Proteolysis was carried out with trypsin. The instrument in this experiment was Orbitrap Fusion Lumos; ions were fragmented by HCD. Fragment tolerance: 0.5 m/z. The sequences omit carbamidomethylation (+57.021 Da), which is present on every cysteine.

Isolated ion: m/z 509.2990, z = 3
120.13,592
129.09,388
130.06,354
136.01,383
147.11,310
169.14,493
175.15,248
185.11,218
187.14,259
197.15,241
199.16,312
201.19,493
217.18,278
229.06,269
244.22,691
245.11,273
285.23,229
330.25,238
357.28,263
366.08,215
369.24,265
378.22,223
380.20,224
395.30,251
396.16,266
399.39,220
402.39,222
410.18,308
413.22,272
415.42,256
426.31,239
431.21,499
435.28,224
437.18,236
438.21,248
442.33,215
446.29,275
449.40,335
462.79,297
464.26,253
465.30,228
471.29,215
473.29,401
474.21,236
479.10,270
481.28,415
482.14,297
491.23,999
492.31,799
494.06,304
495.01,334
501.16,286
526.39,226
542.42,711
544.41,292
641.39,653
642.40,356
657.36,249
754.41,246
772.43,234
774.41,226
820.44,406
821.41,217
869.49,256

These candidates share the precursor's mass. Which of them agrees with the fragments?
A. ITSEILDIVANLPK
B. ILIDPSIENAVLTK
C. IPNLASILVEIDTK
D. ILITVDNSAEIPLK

A. Count the b and y ions that match: 14 for A, 2 for B, 4 for C and 3 for D.

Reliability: 0.99
Labelled peaks: 129.09: y1-H2O, 147.11: y1, 187.14: a2, 197.15: b2-H2O, 244.22: y2, 357.28: y3, 413.22: b4-H2O, 431.21: b4, 435.28: y8^2, 471.29: y4, 542.42: y5, 544.41: b5, 641.39: y6, 642.40: y6 iso1, 657.36: b6, 754.41: b7-H2O or y7, 772.43: b7, 869.49: y8